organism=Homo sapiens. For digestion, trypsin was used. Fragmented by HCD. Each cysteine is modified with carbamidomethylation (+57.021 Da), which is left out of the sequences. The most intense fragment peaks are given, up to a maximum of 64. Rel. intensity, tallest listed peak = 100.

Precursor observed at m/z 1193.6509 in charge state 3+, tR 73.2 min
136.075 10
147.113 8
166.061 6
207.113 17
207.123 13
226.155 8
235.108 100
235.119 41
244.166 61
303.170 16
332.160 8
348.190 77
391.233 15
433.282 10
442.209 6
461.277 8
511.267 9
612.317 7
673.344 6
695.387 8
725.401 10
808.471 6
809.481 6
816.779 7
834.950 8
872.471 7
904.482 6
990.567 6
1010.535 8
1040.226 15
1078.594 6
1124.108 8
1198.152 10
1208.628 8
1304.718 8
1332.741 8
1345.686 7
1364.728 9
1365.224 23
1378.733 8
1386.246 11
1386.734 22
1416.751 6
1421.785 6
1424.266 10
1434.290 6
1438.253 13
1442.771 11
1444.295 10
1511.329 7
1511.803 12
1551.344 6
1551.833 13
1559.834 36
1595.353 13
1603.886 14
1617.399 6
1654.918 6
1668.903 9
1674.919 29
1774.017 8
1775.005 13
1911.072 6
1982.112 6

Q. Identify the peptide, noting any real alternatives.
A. {"YALLPHLYTLFHQAHVAGETVARPLFLEFPK": "almost certain, 99%"}

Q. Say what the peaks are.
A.
136.075  immonium Y
147.113  y(1)
207.113  a(2)
207.123  int(PH-CO)
226.155  y(2)-H2O
235.108  b(2)
235.119  int(PH)
244.166  y(2)
348.190  b(3)
391.233  y(3)
433.282  a(4)
461.277  b(4)
511.267  int(PHLY)
612.317  int(PHLYT)
695.387  b(6)
725.401  int(PHLYTL)
808.471  b(7)
834.950  b(14)²⁺
990.567  y(8)
1124.108  y(20)²⁺
1208.628  b(22)-NH3²⁺
1304.718  y(23)²⁺
1332.741  b(11)
1386.246  y(24)²⁺
1434.290  y(25)-NH3²⁺
1442.771  y(25)²⁺
1511.329  y(26)²⁺
1551.344  y(27)-NH3²⁺
1551.833  y(27)-NH3²⁺ iso1
1559.834  y(27)²⁺
1603.886  y(14)
1668.903  b(14)
1674.919  y(15)
1774.017  y(16)
1911.072  y(17)
1982.112  y(18)

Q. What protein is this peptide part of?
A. Lysosomal alpha-glucosidase (GAA, P10253), residues 703 to 733.

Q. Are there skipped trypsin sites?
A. None.